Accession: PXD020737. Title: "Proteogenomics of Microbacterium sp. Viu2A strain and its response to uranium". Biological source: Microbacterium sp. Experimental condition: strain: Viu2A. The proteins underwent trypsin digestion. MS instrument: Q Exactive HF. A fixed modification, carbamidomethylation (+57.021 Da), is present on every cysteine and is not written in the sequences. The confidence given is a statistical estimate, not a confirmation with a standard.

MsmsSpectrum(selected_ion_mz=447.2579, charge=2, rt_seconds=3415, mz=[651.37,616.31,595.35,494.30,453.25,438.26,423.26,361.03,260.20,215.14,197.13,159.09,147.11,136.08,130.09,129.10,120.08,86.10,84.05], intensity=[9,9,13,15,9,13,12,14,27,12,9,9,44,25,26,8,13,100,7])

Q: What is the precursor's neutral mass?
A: The value is 892.501 Da, the product of (m/z − 1.00728) and 2.

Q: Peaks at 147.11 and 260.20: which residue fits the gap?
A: The spacing comes out at 113.09. That corresponds to leucine or isoleucine (L/I), residue mass 113.08.

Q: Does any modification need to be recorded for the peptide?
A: No, there is none to report.

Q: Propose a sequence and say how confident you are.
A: QGLTAYLK (99%)

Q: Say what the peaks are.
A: y1 (147.11), y2 (260.20), y3 (423.26), y4 (494.30), y5 (595.35), y1-H2O (129.10), y1-NH3 (130.09), b5-H2O (453.25), b6-H2O (616.31), prec-H2O++ (438.26), internal-LT-H2O (197.13), internal-LT (215.14), imm Q-NH3 (84.05), imm L/I (86.10), imm Y (136.08)

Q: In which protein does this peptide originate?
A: Aldehyde dehydrogenase family protein (NMQ05_07535, A0ACD4BA85, Microbacterium maritypicum), residues 469 to 476.

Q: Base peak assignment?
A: The peak at m/z 86.10 belongs to imm L/I, i.e. the immonium ion of leucine or isoleucine.

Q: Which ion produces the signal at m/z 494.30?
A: At m/z 494.30 the ion is y4, which denotes the last 4 residues (AYLK), charge 1+.

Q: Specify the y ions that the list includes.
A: y1, y2, y3, y4 and y5.